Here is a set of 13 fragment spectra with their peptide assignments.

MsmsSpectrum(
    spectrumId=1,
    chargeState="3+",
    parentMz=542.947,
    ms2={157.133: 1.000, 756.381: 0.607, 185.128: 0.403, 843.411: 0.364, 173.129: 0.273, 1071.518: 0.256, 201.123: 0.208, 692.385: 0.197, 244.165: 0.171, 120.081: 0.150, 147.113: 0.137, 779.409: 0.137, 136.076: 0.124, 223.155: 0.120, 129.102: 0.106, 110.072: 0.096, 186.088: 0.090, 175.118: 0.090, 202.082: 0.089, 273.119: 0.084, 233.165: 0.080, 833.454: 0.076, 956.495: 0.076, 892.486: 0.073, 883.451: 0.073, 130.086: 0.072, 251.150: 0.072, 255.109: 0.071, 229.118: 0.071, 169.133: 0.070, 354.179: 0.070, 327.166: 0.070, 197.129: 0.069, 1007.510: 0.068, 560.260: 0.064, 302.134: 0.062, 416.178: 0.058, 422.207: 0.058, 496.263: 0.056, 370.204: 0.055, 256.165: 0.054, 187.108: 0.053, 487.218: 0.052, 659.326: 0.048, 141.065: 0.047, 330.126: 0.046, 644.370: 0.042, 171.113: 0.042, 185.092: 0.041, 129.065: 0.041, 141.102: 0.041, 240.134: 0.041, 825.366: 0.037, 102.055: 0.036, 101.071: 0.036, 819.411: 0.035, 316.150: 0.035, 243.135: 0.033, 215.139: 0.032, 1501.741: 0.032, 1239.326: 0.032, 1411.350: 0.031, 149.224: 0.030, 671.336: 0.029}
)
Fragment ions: 175.118 (y1 +R) | 560.260 (y4 +M[Oxidation]TH) | 659.326 (y5 +V) | 756.381 (y6 +P) | 843.411 (y7 +S) | 422.207 (y7++) | 956.495 (y8 +I) | 1071.518 (y9 +D) | 185.128 (b2 +AI) | 256.165 (b3 +A) | 370.204 (b4 +N) | 671.336 (b7 +SVD) | 496.263 (y4-CH4SO) | 692.385 (y6-CH4SO) | 779.409 (y7-CH4SO) | 157.133 (a2) | 169.133 (internal-PV-CO) | 173.129 (internal-IS-CO) | 185.092 (internal-SP) | 186.088 (internal-AN) | 187.108 (internal-SV) | 197.129 (internal-PV) | 201.123 (internal-IS) | 202.082 (internal-NS) | 229.118 (internal-DI) | 255.109 (internal-ANS-H2O) | 273.119 (internal-ANS) | 302.134 (internal-SVD) | 316.150 (internal-DIS) | 416.178 (internal-NSVD) | 110.072 (imm. H)
Sequence: AIANSVDISPVM[Oxidation]THR (very high)
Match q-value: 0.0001
Precursor neutral mass: 1625.819 Da
Residues the ladder does not order: A1-I2, S5-V6, M12-H14

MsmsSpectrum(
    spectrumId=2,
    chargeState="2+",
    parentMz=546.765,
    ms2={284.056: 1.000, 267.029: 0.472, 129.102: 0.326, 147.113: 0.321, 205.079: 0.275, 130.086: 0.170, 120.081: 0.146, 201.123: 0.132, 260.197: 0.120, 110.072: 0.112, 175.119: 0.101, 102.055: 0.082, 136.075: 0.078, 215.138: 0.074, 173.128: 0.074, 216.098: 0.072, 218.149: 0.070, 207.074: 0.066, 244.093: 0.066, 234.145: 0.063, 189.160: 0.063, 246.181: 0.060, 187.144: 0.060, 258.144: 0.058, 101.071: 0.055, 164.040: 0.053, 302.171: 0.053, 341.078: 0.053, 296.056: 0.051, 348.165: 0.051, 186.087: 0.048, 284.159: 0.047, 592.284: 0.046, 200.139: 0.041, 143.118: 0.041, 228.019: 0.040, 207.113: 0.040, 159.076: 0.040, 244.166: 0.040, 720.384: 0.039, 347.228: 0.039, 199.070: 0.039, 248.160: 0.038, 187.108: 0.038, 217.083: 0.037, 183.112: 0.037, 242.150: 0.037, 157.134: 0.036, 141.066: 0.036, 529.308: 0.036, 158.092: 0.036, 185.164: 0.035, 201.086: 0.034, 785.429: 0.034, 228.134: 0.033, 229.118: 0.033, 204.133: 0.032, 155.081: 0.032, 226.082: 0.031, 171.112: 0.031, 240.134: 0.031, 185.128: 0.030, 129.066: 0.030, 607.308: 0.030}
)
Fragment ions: 147.113 (y1 +K) | 260.197 (y2 +I) | 607.308 (y5 +EAM[Oxidation]) | 720.384 (y6 +L) | 244.093 (b2 +NE) | 129.102 (y1-H2O) | 130.086 (y1-NH3) | 226.082 (b2-H2O) | 216.098 (a2) | 102.055 (imm. E)
Sequence: NEELEAM[Oxidation]IK (very high)
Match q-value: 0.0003
Precursor neutral mass: 1091.515 Da
Residues the ladder does not order: N1-E2, E5-M7

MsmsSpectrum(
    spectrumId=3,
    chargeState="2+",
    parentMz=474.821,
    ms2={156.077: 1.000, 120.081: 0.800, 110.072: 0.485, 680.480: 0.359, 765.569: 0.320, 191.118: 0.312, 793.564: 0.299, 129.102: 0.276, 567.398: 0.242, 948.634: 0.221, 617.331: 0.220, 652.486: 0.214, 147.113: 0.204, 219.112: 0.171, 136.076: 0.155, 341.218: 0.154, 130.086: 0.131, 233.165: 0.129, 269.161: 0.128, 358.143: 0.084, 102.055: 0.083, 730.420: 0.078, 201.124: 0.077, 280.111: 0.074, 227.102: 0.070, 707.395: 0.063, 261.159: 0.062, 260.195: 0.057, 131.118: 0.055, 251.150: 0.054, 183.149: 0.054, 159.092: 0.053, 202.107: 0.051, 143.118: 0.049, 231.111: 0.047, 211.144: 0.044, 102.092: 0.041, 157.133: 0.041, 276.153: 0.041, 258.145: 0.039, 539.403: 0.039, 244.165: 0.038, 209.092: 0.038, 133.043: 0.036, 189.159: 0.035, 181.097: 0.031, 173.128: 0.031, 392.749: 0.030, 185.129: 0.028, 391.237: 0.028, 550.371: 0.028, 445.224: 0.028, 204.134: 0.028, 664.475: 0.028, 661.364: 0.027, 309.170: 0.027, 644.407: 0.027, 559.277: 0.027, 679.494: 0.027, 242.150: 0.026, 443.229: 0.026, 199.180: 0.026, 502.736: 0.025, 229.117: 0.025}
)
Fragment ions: 156.077 (y1 +H) | 269.161 (y2 +L) | 567.398 (b5) | 680.480 (b6 +I) | 793.564 (b7 +L) | 251.150 (y2-H2O) | 550.371 (b5-NH3) | 539.403 (a5) | 652.486 (a6) | 765.569 (a7) | 948.634 (prec) | 110.072 (imm. H)
Sequence: RLLLAILH (high)
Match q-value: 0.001
Precursor neutral mass: 947.627 Da
Residues the ladder does not order: R1-A5

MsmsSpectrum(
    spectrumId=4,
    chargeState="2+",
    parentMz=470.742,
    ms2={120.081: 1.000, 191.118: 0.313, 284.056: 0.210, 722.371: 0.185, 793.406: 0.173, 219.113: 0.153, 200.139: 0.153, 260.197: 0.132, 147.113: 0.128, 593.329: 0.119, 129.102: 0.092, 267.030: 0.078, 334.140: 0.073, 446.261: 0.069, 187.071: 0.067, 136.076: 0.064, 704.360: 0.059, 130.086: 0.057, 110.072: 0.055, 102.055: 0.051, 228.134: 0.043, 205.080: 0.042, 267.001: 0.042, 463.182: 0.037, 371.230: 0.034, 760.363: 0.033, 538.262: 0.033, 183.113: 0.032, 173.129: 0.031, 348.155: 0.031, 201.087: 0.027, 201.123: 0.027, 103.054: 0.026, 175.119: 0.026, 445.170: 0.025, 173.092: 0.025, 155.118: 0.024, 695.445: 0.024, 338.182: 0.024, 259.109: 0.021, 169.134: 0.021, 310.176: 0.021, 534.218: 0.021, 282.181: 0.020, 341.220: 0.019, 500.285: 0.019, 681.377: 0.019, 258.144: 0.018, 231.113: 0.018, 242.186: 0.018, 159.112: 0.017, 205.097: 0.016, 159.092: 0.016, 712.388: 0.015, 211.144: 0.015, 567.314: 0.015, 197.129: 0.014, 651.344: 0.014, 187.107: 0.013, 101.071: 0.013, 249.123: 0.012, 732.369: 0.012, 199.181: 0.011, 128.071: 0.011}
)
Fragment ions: 147.113 (y1 +K) | 260.197 (y2 +I) | 446.261 (y4 +GE) | 593.329 (y5 +F) | 722.371 (y6 +E) | 793.406 (y7 +A) | 219.113 (b2 +FA) | 348.155 (b3 +E) | 129.102 (y1-H2O) | 130.086 (y1-NH3) | 242.186 (y2-H2O) | 371.230 (y3-H2O) | 704.360 (y6-H2O) | 191.118 (a2) | 173.092 (internal-AE-CO) | 187.071 (internal-GE) | 201.087 (internal-AE) | 205.097 (internal-FG) | 334.140 (internal-EFG) | 463.182 (internal-EFGE) | 102.055 (imm. E) | 120.081 (imm. F)
Sequence: FAEFGEIK (very high)
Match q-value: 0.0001
Precursor neutral mass: 939.469 Da
Residues the ladder does not order: G5-E6

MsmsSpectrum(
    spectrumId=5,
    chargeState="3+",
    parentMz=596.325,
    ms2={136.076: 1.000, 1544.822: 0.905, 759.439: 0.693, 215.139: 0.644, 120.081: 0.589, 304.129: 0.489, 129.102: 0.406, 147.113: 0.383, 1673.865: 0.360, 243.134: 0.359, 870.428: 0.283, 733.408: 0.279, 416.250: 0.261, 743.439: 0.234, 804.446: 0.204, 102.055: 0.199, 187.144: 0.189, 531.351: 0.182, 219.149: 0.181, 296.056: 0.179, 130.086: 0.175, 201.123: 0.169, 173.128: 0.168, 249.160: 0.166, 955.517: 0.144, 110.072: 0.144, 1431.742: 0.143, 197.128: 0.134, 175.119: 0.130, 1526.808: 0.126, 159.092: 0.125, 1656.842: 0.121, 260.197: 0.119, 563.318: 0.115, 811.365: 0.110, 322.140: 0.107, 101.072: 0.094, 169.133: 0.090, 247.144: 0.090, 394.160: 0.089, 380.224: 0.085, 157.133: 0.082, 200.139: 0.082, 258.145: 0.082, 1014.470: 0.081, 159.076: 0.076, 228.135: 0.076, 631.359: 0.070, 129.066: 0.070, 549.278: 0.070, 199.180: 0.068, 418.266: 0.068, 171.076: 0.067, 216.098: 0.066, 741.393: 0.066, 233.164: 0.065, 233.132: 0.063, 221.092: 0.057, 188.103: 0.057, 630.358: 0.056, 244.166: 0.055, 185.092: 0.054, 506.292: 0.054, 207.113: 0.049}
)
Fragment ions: 147.113 (y1 +K) | 260.197 (y2 +L) | 418.266 (y4 +GT) | 531.351 (y5 +L) | 733.408 (y7 +SD) | 804.446 (y8 +A) | 1431.742 (y13) | 1544.822 (y14 +I) | 1673.865 (y15 +E) | 243.134 (b2 +LE) | 870.428 (b7) | 129.102 (y1-H2O) | 130.086 (y1-NH3) | 201.123 (y4-NH3++) | 1526.808 (y14-H2O) | 1656.842 (y15-NH3) | 215.139 (a2) | 102.055 (imm. E)
Sequence: LEIERDNLASDLGTLK (very high)
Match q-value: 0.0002
Precursor neutral mass: 1785.953 Da
Residues the ladder does not order: E4-N7, S10-D11, G13-T14

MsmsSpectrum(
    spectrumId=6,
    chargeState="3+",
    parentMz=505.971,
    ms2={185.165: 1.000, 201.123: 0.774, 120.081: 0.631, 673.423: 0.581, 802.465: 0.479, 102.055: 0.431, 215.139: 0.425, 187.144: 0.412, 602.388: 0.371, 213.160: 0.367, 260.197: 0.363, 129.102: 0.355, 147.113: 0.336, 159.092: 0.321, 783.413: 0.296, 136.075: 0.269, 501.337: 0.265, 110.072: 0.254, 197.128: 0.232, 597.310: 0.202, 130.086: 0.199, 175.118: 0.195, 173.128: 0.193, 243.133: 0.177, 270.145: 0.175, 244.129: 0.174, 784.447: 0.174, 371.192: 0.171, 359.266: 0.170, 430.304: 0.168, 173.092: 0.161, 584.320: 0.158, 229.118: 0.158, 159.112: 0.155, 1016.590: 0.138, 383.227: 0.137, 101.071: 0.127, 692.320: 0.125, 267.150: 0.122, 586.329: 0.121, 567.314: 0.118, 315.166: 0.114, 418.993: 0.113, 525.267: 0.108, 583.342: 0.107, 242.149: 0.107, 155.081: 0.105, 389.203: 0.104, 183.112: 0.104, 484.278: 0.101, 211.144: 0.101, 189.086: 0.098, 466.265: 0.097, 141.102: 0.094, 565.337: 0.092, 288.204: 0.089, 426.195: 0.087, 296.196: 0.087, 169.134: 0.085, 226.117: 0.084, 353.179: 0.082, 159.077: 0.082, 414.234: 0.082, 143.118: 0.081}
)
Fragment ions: 147.113 (y1 +K) | 260.197 (y2 +L) | 359.266 (y3 +V) | 430.304 (y4 +A) | 501.337 (y5 +A) | 602.388 (y6 +T) | 673.423 (y7 +A) | 802.465 (y8 +E) | 1016.590 (y10 +TL) | 213.160 (b2 +VI) | 129.102 (y1-H2O) | 130.086 (y1-NH3) | 784.447 (y8-H2O) | 383.227 (b4-H2O) | 583.342 (b6-H2O) | 185.165 (a2) | 226.117 (internal-ATA-H2O) | 242.149 (internal-AAV) | 244.129 (internal-ATA) | 315.166 (internal-ATAA) | 389.203 (internal-STVT) | 102.055 (imm. E)
Sequence: VISTVTLEATAAVLK (very high)
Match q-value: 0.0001
Precursor neutral mass: 1514.891 Da
Residues the ladder does not order: V1-I2, S3-V5, T6-L7

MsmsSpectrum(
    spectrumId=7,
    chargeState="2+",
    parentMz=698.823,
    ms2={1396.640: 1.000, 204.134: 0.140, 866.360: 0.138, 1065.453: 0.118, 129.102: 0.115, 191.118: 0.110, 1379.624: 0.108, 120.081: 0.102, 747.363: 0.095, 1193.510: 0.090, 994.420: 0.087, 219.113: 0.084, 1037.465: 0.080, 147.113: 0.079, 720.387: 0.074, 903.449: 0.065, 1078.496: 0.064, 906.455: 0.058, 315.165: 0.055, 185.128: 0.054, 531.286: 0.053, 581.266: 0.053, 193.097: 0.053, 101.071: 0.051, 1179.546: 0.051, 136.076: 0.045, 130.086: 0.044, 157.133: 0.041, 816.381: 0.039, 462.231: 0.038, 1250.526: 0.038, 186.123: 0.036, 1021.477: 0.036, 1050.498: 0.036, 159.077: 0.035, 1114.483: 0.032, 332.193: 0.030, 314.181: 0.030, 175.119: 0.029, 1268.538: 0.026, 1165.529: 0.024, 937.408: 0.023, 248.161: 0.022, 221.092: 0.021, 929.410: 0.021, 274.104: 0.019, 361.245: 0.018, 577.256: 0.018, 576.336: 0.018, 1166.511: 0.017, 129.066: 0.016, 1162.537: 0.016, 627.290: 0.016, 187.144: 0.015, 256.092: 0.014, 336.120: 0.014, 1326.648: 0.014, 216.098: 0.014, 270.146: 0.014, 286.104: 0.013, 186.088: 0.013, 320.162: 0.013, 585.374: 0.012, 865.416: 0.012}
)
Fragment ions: 147.113 (y1 +K) | 462.231 (y5) | 577.256 (y6 +D) | 747.363 (y8 +GI) | 903.449 (y10 +GV) | 221.092 (b2 +GY) | 336.120 (b3 +D) | 1250.526 (b14) | 129.102 (y1-H2O) | 130.086 (y1-NH3) | 193.097 (a2) | 1396.640 (prec) | 136.076 (imm. Y)
Sequence: GYDSAGVGIDGGNSK (high)
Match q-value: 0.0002
Precursor neutral mass: 1395.631 Da
Residues the ladder does not order: G1-Y2, S4-A5, G6-V7, G8-I9, G11-S14

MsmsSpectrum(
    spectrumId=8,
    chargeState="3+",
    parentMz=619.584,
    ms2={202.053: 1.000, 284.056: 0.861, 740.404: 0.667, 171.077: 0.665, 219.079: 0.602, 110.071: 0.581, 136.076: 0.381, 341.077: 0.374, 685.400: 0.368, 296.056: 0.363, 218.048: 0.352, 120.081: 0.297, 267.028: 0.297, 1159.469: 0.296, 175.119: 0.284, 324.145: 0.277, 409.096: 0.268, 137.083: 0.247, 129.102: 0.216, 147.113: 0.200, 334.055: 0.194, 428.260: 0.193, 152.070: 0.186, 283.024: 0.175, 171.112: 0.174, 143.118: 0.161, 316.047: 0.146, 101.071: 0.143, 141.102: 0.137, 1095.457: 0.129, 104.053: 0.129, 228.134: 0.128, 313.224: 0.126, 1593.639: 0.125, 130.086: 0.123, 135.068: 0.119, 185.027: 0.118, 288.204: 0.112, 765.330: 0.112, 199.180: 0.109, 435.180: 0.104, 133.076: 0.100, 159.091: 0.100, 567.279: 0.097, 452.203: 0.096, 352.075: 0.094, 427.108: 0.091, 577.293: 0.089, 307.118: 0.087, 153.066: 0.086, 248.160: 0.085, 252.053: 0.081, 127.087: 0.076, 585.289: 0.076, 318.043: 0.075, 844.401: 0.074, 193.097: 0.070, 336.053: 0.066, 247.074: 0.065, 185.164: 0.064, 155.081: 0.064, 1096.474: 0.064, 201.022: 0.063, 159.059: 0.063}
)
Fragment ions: 147.113 (y1 +K) | 248.160 (y2 +T) | 567.279 (y5 +TM[Oxidation]A) | 1159.469 (y10) | 247.074 (b2 +DM) | 129.102 (y1-H2O) | 130.086 (y1-NH3) | 1593.639 (y13-NH3) | 219.079 (a2) | 452.203 (internal-QWH) | 101.071 (imm. Q) | 104.053 (imm. M) | 110.071 (imm. H) | 136.076 (imm. Y) | 159.091 (imm. W)
Sequence: DMQWHPDGC[Carbamidomethyl]YTM[Oxidation]ATK (high)
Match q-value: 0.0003
Precursor neutral mass: 1855.730 Da
Residues the ladder does not order: D1-M2, Q3-H5, P6-Y10, T11-A13

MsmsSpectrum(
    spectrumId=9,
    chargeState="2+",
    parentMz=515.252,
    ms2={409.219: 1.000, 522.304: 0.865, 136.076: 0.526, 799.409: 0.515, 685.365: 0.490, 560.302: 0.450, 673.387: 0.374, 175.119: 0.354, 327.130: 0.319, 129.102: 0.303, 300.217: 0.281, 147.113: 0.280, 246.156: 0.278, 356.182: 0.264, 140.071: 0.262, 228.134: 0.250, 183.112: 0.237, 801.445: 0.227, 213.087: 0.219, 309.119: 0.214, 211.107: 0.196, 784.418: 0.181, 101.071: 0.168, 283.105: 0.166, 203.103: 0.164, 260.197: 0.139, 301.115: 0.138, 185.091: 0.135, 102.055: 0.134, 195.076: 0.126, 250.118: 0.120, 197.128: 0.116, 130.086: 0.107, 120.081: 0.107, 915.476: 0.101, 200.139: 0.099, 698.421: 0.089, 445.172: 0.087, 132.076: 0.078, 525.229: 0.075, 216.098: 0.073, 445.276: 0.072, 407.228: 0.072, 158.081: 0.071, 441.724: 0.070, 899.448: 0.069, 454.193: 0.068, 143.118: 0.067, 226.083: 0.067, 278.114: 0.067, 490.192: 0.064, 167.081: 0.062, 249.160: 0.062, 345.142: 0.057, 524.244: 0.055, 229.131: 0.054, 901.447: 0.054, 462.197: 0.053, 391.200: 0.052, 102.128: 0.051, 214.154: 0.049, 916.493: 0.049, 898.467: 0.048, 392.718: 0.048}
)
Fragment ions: 175.119 (y1 +R) | 246.156 (y2 +A) | 409.219 (y3 +Y) | 522.304 (y4 +L) | 685.365 (y5 +Y) | 799.409 (y6 +N) | 345.142 (b3 +ETN) | 229.131 (y2-NH3) | 441.724 (y7-H2O++) | 213.087 (b2-H2O) | 327.130 (b3-H2O) | 490.192 (b4-H2O) | 102.055 (a1) | 203.103 (a2) | 216.098 (internal-TN) | 250.118 (internal-NY-CO) | 278.114 (internal-NY) | 391.200 (internal-NYL) | 136.076 (imm. Y)
Sequence: ETNYLYAR (very high)
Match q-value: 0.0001
Precursor neutral mass: 1028.489 Da
Residues the ladder does not order: E1-T2

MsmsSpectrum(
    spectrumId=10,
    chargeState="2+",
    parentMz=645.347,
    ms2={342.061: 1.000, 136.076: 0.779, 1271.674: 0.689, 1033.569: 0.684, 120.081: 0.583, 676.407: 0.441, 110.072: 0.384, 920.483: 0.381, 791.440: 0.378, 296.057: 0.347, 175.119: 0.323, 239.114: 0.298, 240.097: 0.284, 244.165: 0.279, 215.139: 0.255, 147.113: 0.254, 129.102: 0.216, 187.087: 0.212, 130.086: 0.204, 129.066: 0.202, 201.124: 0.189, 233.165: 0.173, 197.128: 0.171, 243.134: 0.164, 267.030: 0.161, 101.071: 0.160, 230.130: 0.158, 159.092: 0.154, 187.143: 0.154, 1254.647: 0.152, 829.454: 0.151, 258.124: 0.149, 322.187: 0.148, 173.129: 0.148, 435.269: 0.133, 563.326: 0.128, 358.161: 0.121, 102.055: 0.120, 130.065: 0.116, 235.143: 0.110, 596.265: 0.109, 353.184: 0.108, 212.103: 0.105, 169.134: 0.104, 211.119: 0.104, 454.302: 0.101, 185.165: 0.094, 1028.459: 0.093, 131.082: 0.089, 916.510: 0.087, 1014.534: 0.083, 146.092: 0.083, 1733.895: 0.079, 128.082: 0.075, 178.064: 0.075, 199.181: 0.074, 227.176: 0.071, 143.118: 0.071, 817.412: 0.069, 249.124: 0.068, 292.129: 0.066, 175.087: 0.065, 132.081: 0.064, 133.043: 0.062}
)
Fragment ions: 175.119 (y1 +R) | 322.187 (y2 +F) | 435.269 (y3 +L) | 563.326 (y4 +Q) | 676.407 (y5 +L) | 791.440 (y6 +D) | 920.483 (y7 +E) | 1033.569 (y8 +L) | 239.114 (b2-H2O) | 240.097 (b2-NH3) | 353.184 (b3-NH3) | 596.265 (b5-H2O) | 101.071 (a1) | 358.161 (internal-LED) | 102.055 (imm. E) | 120.081 (imm. F)
Sequence: QQLEDLQLFR (very high)
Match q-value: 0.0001
Precursor neutral mass: 1288.679 Da
Residues the ladder does not order: none

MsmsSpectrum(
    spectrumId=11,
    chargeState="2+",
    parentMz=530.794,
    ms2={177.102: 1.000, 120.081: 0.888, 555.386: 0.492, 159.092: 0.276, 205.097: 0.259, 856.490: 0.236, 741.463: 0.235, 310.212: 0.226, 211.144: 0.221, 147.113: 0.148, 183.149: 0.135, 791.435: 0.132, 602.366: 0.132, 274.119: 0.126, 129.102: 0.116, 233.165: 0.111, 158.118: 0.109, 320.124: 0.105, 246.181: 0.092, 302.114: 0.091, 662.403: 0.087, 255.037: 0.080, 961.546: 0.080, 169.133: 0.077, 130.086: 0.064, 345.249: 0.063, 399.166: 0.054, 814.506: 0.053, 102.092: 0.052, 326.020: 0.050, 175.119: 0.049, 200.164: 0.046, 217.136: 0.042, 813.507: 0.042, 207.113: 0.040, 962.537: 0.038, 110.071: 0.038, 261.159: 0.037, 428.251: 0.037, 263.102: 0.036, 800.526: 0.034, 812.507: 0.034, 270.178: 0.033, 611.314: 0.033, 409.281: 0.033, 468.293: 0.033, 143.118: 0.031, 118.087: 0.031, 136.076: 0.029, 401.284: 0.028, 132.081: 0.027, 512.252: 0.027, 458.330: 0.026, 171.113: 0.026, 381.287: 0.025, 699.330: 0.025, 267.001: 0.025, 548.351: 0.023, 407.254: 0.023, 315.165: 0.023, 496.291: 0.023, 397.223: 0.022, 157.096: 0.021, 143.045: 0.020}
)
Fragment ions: 147.113 (y1 +K) | 246.181 (y2 +V) | 345.249 (y3 +V) | 458.330 (y4 +L) | 555.386 (y5 +P) | 741.463 (y6 +W) | 856.490 (y7 +D) | 205.097 (b2 +GF) | 320.124 (b3 +D) | 129.102 (y1-H2O) | 130.086 (y1-NH3) | 302.114 (b3-H2O) | 177.102 (a2) | 183.149 (internal-PL-CO) | 211.144 (internal-PL) | 263.102 (internal-FD) | 310.212 (internal-PLV) | 397.223 (internal-WPL) | 399.166 (internal-DWP) | 409.281 (internal-PLVV) | 496.291 (internal-WPLV) | 512.252 (internal-DWPL) | 120.081 (imm. F) | 159.092 (imm. W)
Sequence: GFDWPLVVK (very high)
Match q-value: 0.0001
Precursor neutral mass: 1059.573 Da
Residues the ladder does not order: G1-F2

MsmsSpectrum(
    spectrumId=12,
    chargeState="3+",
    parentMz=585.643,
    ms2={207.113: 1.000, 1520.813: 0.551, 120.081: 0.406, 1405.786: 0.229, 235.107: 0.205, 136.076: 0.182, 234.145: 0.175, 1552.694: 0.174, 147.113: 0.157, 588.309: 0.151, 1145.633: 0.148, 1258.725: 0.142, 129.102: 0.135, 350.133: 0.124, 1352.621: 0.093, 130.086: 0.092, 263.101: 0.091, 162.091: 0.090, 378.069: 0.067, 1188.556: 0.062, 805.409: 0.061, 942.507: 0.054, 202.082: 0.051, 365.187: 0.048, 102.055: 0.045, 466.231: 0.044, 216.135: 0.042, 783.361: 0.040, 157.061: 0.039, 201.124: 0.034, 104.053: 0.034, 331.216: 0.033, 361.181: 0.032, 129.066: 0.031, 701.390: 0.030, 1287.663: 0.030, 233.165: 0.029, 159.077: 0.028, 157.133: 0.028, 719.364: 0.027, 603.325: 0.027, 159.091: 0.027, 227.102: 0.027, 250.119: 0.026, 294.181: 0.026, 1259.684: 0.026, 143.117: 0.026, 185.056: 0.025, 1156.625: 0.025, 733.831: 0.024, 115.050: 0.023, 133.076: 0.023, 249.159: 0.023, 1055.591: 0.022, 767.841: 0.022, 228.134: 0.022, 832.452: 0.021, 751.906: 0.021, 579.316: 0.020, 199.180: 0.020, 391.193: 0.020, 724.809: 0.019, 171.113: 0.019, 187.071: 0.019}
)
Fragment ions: 147.113 (y1 +K) | 234.145 (y2 +S) | 365.187 (y3 +M) | 466.231 (y4 +T) | 579.316 (y5 +I) | 805.409 (y7 +PE) | 1145.633 (y10 +ARI) | 1258.725 (y11 +I) | 1405.786 (y12 +F) | 1520.813 (y13 +D) | 235.107 (b2 +SF) | 350.133 (b3 +D) | 129.102 (y1-H2O) | 130.086 (y1-NH3) | 216.135 (y2-H2O) | 751.906 (y13-H2O++) | 207.113 (a2) | 227.102 (internal-PE) | 263.101 (internal-FD) | 102.055 (imm. E) | 104.053 (imm. M) | 120.081 (imm. F)
Sequence: SFDFIARIPEITMSK (very high)
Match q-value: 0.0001
Precursor neutral mass: 1753.907 Da
Residues the ladder does not order: S1-F2, A6-I8, P9-E10

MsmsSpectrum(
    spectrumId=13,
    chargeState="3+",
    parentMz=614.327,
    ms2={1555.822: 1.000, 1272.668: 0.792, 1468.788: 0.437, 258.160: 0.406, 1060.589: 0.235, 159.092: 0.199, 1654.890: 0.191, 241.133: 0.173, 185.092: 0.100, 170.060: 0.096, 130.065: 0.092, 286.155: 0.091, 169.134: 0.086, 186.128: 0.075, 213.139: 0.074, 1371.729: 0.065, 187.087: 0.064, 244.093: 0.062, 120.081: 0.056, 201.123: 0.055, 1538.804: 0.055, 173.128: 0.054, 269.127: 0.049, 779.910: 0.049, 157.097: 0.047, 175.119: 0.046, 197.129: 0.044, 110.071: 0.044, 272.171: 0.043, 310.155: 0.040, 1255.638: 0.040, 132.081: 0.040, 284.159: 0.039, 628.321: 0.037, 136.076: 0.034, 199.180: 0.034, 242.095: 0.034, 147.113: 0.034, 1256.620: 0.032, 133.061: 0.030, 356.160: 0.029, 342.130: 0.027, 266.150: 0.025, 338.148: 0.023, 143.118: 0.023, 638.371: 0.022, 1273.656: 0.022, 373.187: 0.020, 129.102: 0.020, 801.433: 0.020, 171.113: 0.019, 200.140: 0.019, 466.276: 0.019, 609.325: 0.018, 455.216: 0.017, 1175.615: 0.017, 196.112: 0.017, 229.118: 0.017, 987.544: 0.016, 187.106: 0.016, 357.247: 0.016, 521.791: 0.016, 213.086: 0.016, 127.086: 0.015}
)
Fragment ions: 175.119 (y1 +R) | 272.171 (y2 +P) | 466.276 (y7++) | 1060.589 (y8 +E) | 1175.615 (y9 +D) | 1272.668 (y10 +P) | 1371.729 (y11 +V) | 1468.788 (y12 +P) | 1555.822 (y13 +S) | 1654.890 (y14 +V) | 286.155 (b2 +WV) | 373.187 (b3 +S) | 638.371 (y5-NH3) | 801.433 (y6-NH3) | 521.791 (y8-H2O++) | 1255.638 (y10-NH3) | 628.321 (y10-NH3++) | 1538.804 (y13-NH3) | 258.160 (a2) | 157.097 (internal-SP-CO) | 169.134 (internal-PV-CO) | 185.092 (internal-SP) | 187.106 (internal-VS) | 197.129 (internal-PV) | 213.086 (internal-PD) | 266.150 (internal-VSP-H2O) | 284.159 (internal-VSP) | 342.130 (internal-PDE) | 455.216 (internal-PDEL) | 136.076 (imm. Y) | 159.092 (imm. W)
Sequence: WVSPVPDELYNLRPR (very high)
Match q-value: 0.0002
Precursor neutral mass: 1839.959 Da
Residues the ladder does not order: L9-R13

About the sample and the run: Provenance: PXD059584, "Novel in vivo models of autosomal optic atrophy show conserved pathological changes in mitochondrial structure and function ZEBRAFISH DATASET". Derived from Danio rerio. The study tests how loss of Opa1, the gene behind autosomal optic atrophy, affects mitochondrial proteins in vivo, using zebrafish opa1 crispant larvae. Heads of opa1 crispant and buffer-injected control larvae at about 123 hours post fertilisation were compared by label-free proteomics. The peptides come from proteins digested with trypsin. Analysis was carried out on Q Exactive. Processing: isotope clusters collapsed and converted to charge 1; other peaks left as measured.